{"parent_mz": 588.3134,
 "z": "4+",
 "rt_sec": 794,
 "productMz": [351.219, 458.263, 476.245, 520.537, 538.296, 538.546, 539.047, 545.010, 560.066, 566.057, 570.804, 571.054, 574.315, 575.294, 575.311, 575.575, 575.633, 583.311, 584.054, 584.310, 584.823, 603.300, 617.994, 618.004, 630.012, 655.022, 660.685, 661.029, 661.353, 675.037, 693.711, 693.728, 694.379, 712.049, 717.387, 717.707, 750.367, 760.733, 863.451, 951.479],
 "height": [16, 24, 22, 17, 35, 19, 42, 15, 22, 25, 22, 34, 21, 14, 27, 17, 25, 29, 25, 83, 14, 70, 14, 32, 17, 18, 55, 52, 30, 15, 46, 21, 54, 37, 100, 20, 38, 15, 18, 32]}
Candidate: AEAVQKSRTVDSKSLFHYRQ
Confidence: fairly confident
Chemical formula: C102H164N32O32 | Theoretical neutral mass: 2349.2189 Da | Share of listed intensity explained: 43% | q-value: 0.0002 | Neutral mass: 2349.224 Da | Order not shown by the fragments: A1-E2, K6-D11, S12-S14, H17-Q20
Peak labels: y18+++ (717.387) | b11-H2O++ (584.310) | y4+ (603.300) | y16+++ (660.685) | y17+++ (693.711) | y5+ (750.367) | y18++++ (538.296) | y9++ (583.311) | precursor-NH3++++ (584.054) | y18++++ isotope (538.546) | y6+ (863.451) | y15+++ (617.994)

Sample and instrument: The sample was taken from Mus musculus. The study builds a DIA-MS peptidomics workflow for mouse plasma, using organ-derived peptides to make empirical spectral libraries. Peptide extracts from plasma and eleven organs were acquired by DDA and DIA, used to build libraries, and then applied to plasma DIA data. The sample: material: liver; extract: endogenous peptide extract. The peptides were measured without protease digestion. The peptides were measured on timsTOF HT.